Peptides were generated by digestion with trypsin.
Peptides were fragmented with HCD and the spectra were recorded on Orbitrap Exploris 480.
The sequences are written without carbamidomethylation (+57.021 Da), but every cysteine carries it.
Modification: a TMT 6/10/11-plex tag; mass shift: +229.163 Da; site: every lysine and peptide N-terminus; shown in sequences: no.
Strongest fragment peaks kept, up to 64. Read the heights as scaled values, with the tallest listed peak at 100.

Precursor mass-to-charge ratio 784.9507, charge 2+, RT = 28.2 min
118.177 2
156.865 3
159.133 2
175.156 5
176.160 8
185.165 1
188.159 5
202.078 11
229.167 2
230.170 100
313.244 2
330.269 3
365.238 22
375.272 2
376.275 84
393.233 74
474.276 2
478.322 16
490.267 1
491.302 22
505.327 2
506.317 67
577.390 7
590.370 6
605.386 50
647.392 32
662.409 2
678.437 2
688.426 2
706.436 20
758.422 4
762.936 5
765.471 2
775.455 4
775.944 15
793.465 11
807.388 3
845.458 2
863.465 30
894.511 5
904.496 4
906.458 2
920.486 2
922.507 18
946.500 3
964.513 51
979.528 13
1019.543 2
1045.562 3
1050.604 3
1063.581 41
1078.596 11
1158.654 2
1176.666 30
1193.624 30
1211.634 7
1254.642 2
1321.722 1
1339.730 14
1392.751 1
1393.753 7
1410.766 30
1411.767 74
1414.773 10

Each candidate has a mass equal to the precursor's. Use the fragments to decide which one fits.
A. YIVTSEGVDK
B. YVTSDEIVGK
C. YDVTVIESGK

(A)
Matched b and y ion counts: 17 for A, 4 for B and 4 for C.

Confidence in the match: 0.99
Ions assigned:
230.170 → cleaved tag
376.275 → y1
393.233 → b1
506.317 → b2
964.513 → y7
605.386 → b3
1063.581 → y8
647.392 → y4
1193.624 → b9
1176.666 → y9
863.465 → y6
365.238 → a1
491.302 → y2
706.436 → b4
922.507 → b6
478.322 → a2
775.944 → prec-H2O^2
979.528 → b7
793.465 → b5
1078.596 → b8
577.390 → a3
590.370 → y3
894.511 → a6
775.455 → b5-H2O
904.496 → b6-H2O
758.422 → y5-H2O
1050.604 → a8
946.500 → y7-H2O
1045.562 → y8-H2O
688.426 → b4-H2O
678.437 → a4
765.471 → a5
845.458 → y6-H2O
474.276 → y2-NH3
1158.654 → y9-H2O